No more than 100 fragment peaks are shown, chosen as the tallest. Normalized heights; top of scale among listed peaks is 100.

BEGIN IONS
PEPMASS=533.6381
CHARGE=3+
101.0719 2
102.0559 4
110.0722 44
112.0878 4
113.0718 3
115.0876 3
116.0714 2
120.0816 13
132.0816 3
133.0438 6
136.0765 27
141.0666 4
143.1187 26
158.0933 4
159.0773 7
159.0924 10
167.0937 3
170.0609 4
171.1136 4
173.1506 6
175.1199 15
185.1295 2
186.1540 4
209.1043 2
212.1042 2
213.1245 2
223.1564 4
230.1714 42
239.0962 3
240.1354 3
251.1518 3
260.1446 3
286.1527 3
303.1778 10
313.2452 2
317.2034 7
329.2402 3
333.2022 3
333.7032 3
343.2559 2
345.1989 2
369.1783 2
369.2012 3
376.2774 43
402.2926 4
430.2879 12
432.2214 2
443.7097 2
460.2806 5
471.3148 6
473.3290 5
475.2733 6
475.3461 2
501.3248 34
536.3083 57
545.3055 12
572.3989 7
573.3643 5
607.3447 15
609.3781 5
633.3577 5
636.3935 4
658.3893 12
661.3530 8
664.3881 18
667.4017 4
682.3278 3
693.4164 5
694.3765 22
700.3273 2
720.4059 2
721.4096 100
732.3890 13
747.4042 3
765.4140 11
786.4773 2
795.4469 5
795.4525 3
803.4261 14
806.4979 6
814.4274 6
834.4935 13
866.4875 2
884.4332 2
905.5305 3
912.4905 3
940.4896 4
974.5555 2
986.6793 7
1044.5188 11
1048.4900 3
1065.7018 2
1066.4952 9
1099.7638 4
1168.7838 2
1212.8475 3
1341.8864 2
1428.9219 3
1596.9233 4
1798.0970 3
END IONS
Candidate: [TMT6plex]-SIAYGIASAC[Carbamidomethyl]K[TMT6plex] [almost certain]
PTMs: a TMT 6/10/11-plex tag on the N-terminus, carbamidomethylation on C10 and a TMT 6/10/11-plex tag on K11; Calculated monoisotopic mass: 1597.8904 Da; Intensity explained: 57%; Taxon: Cupriavidus necator; Neutral mass: 1597.892 Da; Order taken from the database: none
Fragment ions:
376.2774 → y1
536.3083 → y2
607.3447 → y3
694.3765 → y4
765.4140 → y5
317.2034 → b1
430.2879 → b2
501.3248 → b3
664.3881 → b4
721.4096 → b5
834.4935 → b6
905.5305 → b7
260.1446 → y2-NH3++
747.4042 → y5-H2O
974.5555 → b8-H2O
402.2926 → a2
473.3290 → a3
636.3935 → a4
693.4164 → a5
806.4979 → a6
141.0666 → int AS-H2O
143.1187 → int GI-CO
159.0773 → int AS
171.1136 → int GI
185.1295 → int IA
133.0438 → immonium C(cam)
136.0765 → immonium Y
230.1714 → intact tag

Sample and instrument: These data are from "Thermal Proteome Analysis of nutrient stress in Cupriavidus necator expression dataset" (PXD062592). Taxonomy: Cupriavidus necator H16. Conditions of this sample: strain: H16; material: cells. The digest was prepared with trypsin. The measurements were made on Q Exactive. Where isotope peaks gave a fragment's charge, it was converted to its singly charged m/z.